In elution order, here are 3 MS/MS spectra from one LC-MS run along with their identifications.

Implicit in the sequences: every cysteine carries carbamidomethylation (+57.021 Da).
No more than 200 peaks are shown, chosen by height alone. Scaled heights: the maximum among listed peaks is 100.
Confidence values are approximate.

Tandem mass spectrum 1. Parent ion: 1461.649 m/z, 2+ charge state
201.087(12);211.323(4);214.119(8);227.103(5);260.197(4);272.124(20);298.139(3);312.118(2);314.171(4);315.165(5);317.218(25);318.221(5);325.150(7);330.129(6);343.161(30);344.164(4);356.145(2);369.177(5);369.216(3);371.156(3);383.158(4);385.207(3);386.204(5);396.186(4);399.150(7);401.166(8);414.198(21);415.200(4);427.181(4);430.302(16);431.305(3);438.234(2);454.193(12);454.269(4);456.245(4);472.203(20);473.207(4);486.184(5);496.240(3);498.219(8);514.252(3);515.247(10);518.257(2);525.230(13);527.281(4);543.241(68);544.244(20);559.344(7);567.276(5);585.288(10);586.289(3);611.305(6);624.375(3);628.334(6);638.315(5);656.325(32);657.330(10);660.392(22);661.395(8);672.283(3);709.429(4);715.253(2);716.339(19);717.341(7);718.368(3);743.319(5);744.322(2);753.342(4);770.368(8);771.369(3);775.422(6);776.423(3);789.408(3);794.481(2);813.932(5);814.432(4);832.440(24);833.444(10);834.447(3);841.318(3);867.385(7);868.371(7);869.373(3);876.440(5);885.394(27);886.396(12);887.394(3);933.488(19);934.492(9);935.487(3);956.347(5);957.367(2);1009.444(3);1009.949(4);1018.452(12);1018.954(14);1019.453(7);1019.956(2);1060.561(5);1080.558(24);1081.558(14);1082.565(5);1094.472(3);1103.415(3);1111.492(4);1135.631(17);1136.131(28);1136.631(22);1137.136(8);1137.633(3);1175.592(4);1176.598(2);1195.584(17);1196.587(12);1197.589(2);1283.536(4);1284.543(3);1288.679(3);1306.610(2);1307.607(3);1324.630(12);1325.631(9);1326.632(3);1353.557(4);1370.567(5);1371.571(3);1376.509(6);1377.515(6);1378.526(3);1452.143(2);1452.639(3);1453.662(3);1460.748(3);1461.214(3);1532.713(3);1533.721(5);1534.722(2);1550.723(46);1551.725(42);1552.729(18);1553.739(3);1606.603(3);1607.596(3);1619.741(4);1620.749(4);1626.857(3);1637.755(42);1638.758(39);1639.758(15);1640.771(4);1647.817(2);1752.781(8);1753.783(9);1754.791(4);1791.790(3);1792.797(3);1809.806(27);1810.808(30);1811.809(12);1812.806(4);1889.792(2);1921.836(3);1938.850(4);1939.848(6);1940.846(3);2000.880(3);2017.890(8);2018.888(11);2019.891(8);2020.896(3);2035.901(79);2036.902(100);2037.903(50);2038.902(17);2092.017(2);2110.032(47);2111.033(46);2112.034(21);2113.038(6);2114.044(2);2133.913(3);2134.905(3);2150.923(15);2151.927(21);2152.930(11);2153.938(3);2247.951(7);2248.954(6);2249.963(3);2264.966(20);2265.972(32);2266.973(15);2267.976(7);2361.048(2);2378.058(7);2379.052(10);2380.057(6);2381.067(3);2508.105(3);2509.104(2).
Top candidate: AAAEAEINDPEGDSPEEDFTGDTELGLK at M+2
ID confidence: high
Matched intensity: 78%
Protein's organism: Synechocystis sp.
Residues the ladder does not order: L27-K28
What each peak is:
  260.20 y2 +LK
  317.22 y3 +G
  430.30 y4 +L
  559.34 y5 +E
  660.39 y6 +T
  775.42 y7 +D
  832.44 y8 +G
  933.49 y9 +T
  1080.56 y10 +F
  1195.58 y11 +D
  1324.63 y12 +E
  1453.66 y13 +E
  1550.72 y14 +P
  1637.76 y15 +S
  1752.78 y16 +D
  1809.81 y17 +G
  1938.85 y18 +E
  2035.90 y19 +P
  1018.45 y19++
  2150.92 y20 +D
  2264.97 y21 +N
  2378.06 y22 +I
  214.12 b3 +AAA
  343.16 b4 +E
  414.20 b5 +A
  543.24 b6 +E
  656.33 b7 +I
  770.37 b8 +N
  885.39 b9 +D
  1111.49 b11 +PE
  1283.54 b13 +GD
  1370.57 b14 +S
  1306.61 y12-H2O
  1307.61 y12-NH3
  1532.71 y14-H2O
  1619.74 y15-H2O
  1791.79 y17-H2O
  2017.89 y19-H2O
  2018.89 y19-NH3
  1009.44 y19-H2O++
  2133.91 y20-NH3
  2247.95 y21-NH3
  325.15 b4-H2O
  396.19 b5-H2O
  525.23 b6-H2O
  638.32 b7-H2O
  753.34 b8-NH3
  867.39 b9-H2O
  868.37 b9-NH3
  1094.47 b11-NH3
  1353.56 b14-NH3
  315.17 a4
  386.20 a5
  515.25 a6
  628.33 a7
  1452.14 prec-NH3++
  201.09 internal AE
  227.10 internal PE
  272.12 internal AAE
  312.12 internal EAE-H2O
  314.17 internal AEI
  330.13 internal EAE
  356.15 internal PEE
  399.15 internal DPEG
  401.17 internal AEAE
  472.20 internal EIND
  486.18 internal PEGDS
  318.22 y3 M+1
  344.16 b4 M+1
  415.20 b5 M+1
  431.31 y4 M+1
  473.21 internal EIND M+1
  544.24 b6 M+1
  657.33 b7 M+1
  661.40 y6 M+1
  771.37 b8 M+1
  776.42 y7 M+1
  833.44 y8 M+1
  834.45 y8 M+2
  869.37 b9-NH3 M+1
  886.40 b9 M+1
  887.39 b9 M+2
  934.49 y9 M+1
  1009.95 y19-H2O++ M+1
  1018.95 y19++ M+1
  1019.45 y19++ M+2
  1019.96 y19++ M+3
  1081.56 y10 M+1
  1082.57 y10 M+2
  1196.59 y11 M+1
  1197.59 y11 M+2
  1284.54 b13 M+1
  1325.63 y12 M+1
  1326.63 y12 M+2
  1371.57 b14 M+1
  1452.64 prec-NH3++ M+1
  1533.72 y14-H2O M+1
  1534.72 y14-H2O M+2
  1551.73 y14 M+1
  1552.73 y14 M+2
  1553.74 y14 M+3
  1620.75 y15-H2O M+1
  1638.76 y15 M+1
  1639.76 y15 M+2
  1640.77 y15 M+3
  1753.78 y16 M+1
  1754.79 y16 M+2
  1792.80 y17-H2O M+1
  1810.81 y17 M+1
  1811.81 y17 M+2
  1812.81 y17 M+3
  1939.85 y18 M+1
  1940.85 y18 M+2
  2019.89 y19-NH3 M+1
  2020.90 y19-NH3 M+2
  2036.90 y19 M+1
  2037.90 y19 M+2
  2038.90 y19 M+3
  2134.91 y20-NH3 M+1
  2151.93 y20 M+1
  2152.93 y20 M+2
  2153.94 y20 M+3
  2248.95 y21-NH3 M+1
  2249.96 y21-NH3 M+2
  2265.97 y21 M+1
  2266.97 y21 M+2
  2267.98 y21 M+3
  2379.05 y22 M+1
  2380.06 y22 M+2
  2381.07 y22 M+3

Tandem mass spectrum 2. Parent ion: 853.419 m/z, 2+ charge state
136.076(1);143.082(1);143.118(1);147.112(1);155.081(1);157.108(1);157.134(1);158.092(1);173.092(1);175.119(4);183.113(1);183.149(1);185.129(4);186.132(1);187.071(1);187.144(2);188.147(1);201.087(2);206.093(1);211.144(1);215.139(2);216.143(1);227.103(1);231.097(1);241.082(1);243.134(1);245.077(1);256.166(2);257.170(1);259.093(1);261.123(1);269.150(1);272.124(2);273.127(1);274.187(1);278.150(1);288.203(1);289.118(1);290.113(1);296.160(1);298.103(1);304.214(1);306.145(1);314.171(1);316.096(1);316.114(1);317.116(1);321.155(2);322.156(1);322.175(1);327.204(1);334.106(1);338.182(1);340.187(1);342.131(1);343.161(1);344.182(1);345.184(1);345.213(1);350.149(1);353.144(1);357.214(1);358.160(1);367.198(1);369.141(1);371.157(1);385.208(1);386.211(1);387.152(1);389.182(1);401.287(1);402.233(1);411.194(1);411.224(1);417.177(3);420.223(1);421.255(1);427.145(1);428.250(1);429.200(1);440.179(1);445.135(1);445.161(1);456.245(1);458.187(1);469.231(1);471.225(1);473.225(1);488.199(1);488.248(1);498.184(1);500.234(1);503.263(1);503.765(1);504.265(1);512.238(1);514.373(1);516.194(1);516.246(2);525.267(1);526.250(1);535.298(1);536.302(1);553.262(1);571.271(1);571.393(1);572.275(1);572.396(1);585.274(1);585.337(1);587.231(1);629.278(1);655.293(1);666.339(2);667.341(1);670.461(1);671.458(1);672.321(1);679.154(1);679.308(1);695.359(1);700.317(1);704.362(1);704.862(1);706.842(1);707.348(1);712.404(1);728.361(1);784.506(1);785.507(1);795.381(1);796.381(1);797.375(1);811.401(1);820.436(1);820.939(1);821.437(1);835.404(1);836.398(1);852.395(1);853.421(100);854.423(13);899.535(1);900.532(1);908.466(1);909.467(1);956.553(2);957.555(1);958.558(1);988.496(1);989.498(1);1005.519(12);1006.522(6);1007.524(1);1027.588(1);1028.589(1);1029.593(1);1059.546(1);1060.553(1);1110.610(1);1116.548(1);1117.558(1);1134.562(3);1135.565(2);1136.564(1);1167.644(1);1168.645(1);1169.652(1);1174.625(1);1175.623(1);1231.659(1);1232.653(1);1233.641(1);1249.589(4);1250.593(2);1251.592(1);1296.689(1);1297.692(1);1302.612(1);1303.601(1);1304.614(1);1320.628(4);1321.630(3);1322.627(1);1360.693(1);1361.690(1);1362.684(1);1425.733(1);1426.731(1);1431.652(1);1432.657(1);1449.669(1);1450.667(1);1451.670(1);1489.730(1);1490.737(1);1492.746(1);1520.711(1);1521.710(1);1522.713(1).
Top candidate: LAAEADEPLEMNFVR at M+1
ID confidence: high
Matched intensity: 35%
Protein's organism: Synechocystis sp.
Residues the ladder does not order: L1-A2
What each peak is:
  175.12 y1 +R
  274.19 y2 +V
  421.26 y3 +F
  535.30 y4 +N
  666.34 y5 +M
  795.38 y6 +E
  908.47 y7 +L
  1005.52 y8 +P
  503.26 y8++
  1134.56 y9 +E
  1249.59 y10 +D
  1320.63 y11 +A
  1449.67 y12 +E
  1520.71 y13 +A
  185.13 b2 +LA
  256.17 b3 +A
  385.21 b4 +E
  456.25 b5 +A
  571.27 b6 +D
  700.32 b7 +E
  797.38 b8 +P
  1431.65 b13
  157.11 y1-H2O
  158.09 y1-NH3
  988.50 y8-NH3
  1116.55 y9-H2O
  1302.61 y11-H2O
  1303.60 y11-NH3
  367.20 b4-H2O
  553.26 b6-H2O
  157.13 a2
  357.21 a4
  428.25 a5
  672.32 a7
  143.08 internal AA
  173.09 internal AE-CO
  183.15 internal PL-CO
  187.07 internal AD
  201.09 internal AE
  211.14 internal PL
  215.14 internal LE-CO
  227.10 internal EP
  243.13 internal LE
  245.08 internal DE
  272.12 internal AAE
  298.10 internal EAD-H2O
  316.11 internal EAD
  322.18 internal EPL-H2O
  340.19 internal EPL
  342.13 internal DEP
  343.16 internal AAEA
  387.15 internal AEAD
  469.23 internal EPLE
  471.23 internal PLEM
  585.27 internal PLEMN
  186.13 b2 M+1
  216.14 internal LE-CO M+1
  257.17 b3 M+1
  273.13 internal AAE M+1
  317.12 internal EAD M+1
  386.21 b4 M+1
  503.77 y8++ M+1
  504.27 y8++ M+2
  536.30 y4 M+1
  572.28 b6 M+1
  667.34 y5 M+1
  796.38 y6 M+1
  909.47 y7 M+1
  989.50 y8-NH3 M+1
  1006.52 y8 M+1
  1007.52 y8 M+2
  1117.56 y9-H2O M+1
  1135.57 y9 M+1
  1136.56 y9 M+2
  1250.59 y10 M+1
  1251.59 y10 M+2
  1304.61 y11-NH3 M+1
  1321.63 y11 M+1
  1322.63 y11 M+2
  1432.66 b13 M+1
  1450.67 y12 M+1
  1451.67 y12 M+2
  1521.71 y13 M+1
  1522.71 y13 M+2

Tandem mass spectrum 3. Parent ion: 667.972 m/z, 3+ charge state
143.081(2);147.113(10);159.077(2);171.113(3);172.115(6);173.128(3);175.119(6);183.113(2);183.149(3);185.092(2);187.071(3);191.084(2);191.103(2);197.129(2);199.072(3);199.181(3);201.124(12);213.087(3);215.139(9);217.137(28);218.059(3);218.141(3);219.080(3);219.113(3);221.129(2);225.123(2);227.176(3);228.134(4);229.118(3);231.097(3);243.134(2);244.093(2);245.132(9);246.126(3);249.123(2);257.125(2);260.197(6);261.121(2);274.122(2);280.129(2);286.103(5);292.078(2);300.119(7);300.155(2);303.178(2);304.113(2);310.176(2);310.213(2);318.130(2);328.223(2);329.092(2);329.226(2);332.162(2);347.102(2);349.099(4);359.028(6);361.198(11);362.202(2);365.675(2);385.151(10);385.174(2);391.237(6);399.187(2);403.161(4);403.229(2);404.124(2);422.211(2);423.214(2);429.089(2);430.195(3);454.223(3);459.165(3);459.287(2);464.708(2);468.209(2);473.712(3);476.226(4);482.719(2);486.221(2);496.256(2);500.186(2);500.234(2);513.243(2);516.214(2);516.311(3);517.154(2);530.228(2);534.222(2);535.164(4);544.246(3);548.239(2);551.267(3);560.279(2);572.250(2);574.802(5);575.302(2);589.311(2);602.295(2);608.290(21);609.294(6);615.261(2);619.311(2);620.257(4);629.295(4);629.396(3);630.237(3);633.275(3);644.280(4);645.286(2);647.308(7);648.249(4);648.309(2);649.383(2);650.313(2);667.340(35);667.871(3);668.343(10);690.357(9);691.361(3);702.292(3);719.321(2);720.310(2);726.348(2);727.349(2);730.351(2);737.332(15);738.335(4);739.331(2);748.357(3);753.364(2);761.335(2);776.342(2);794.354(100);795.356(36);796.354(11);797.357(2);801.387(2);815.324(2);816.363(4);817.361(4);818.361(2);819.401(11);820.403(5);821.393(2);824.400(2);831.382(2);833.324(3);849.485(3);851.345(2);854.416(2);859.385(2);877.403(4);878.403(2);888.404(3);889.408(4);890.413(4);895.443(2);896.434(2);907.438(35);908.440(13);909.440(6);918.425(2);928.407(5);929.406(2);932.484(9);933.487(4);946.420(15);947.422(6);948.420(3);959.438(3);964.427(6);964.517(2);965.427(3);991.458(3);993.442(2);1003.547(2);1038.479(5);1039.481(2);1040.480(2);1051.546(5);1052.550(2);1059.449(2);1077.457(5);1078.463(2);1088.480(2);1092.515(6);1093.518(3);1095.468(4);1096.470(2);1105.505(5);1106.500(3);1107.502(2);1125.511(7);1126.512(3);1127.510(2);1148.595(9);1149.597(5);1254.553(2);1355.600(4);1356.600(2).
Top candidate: MLN[+0.9840]STVTESMIGEGCMIK
ID confidence: fairly high
Matched intensity: 55%
Protein's organism: Synechocystis sp.
Residues the ladder does not order: M1-L2, N3-T5
What each peak is:
  147.11 y1 +K
  260.20 y2 +I
  391.24 y3 +M
  551.27 y4 +C
  608.29 y5 +G
  737.33 y6 +E
  794.35 y7 +G
  907.44 y8 +I
  454.22 y8++
  1038.48 y9 +M
  1125.51 y10 +S
  1254.55 y11 +E
  1355.60 y12 +T
  245.13 b2 +ML
  548.24 b5 +N[+0.9840]ST
  647.31 b6 +V
  748.36 b7 +T
  877.40 b8 +E
  964.43 b9 +S
  1095.47 b10 +M
  719.32 y6-H2O
  720.31 y6-NH3
  776.34 y7-H2O
  890.41 y8-NH3
  530.23 b5-H2O
  629.30 b6-H2O
  730.35 b7-H2O
  859.39 b8-H2O
  946.42 b9-H2O
  1077.46 b10-H2O
  217.14 a2
  332.16 a3
  619.31 a6
  159.08 internal GE-CO
  171.11 internal IG
  173.13 internal TV-CO
  183.11 internal TV-H2O
  187.07 internal GE
  191.08 internal SM-CO
  201.12 internal TV
  213.09 internal TE-H2O
  218.06 internal GC
  219.08 internal SM
  229.12 internal LN[+0.9840]
  231.10 internal TE
  244.09 internal GEG
  286.10 internal N[+0.9840]ST-H2O
  292.08 internal CM
  300.12 internal TES-H2O
  300.16 internal IGE
  304.11 internal N[+0.9840]ST
  318.13 internal TES
  329.09 internal EGC-H2O
  347.10 internal EGC
  349.10 internal GCM
  404.12 internal GEGC
  218.14 a2 M+1
  609.29 y5 M+1
  648.31 b6 M+1
  738.34 y6 M+1
  795.36 y7 M+1
  796.35 y7 M+2
  797.36 y7 M+3
  878.40 b8 M+1
  908.44 y8 M+1
  909.44 y8 M+2
  947.42 b9-H2O M+1
  948.42 b9-H2O M+2
  965.43 b9 M+1
  1039.48 y9 M+1
  1040.48 y9 M+2
  1078.46 b10-H2O M+1
  1096.47 b10 M+1
  1126.51 y10 M+1
  1127.51 y10 M+2
  1356.60 y12 M+1

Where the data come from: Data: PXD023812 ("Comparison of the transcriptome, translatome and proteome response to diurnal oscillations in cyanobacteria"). The sample is from Synechocystis sp. PCC 6803 substr. GT-I. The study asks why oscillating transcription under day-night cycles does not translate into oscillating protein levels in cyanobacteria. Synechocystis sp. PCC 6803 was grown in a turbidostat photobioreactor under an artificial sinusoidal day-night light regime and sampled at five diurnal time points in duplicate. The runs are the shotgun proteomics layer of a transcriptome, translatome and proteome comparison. Sample conditions: strain: PCC 6803 substrain GT-I; material: cells; medium: BG-11; setting: turbidostat photobioreactor, artificial day-night light regime, 7% CO2. The sample was digested using trypsin. Spectra were recorded on Q Exactive HF using HCD fragmentation.